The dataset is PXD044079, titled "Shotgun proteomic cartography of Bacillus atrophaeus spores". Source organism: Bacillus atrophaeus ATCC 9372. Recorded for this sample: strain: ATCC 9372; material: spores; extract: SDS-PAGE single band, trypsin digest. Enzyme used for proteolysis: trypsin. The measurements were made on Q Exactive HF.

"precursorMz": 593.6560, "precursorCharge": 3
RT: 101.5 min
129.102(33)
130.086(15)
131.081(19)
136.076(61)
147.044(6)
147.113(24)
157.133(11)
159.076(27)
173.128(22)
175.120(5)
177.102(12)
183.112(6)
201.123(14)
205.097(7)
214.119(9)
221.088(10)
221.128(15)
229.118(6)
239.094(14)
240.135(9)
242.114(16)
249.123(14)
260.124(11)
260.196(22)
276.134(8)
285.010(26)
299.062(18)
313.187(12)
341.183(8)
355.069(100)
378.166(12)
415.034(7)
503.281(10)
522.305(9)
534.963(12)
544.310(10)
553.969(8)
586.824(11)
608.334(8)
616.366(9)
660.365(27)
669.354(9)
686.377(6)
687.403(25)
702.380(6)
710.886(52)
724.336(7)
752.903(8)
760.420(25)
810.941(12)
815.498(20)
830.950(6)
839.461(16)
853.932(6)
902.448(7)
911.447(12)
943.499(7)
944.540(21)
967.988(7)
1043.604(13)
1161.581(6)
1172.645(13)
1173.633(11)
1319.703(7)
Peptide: TGTVTFEVEKAINEIK
Assignment confidence: near certain, 99%
Modifications: none
Formula: C79H131N19O27
Theoretical neutral mass: 1777.9462 Da
Precursor error: -0.0 ppm
Observed mass: 1777.946 Da
Order not shown by the fragments: N13-E14
Assigned peaks: 129.102 y1-H2O, 130.086 y1-NH3, 131.081 a2, 147.113 y1, 159.076 b2, 173.128 int. TV-CO, 183.112 int. TV-H2O, 201.123 int. TV, 221.128 int. TF-CO, 229.118 int. EV, 242.114 b3-H2O, 249.123 int. TF, 260.124 b3, 260.196 y2, 341.183 b4-H2O, 378.166 int. TFE, 503.281 y4, 522.305 y9++, 586.824 y10++, 616.366 y5, 660.365 y11++, 687.403 y6, 702.380 y12-NH3++, 710.886 y12++, 760.420 y13++, 810.941 y14++, 815.498 y7, 830.950 y15-NH3++, 839.461 y15++, 944.540 y8, 1043.604 y9, 1172.645 y10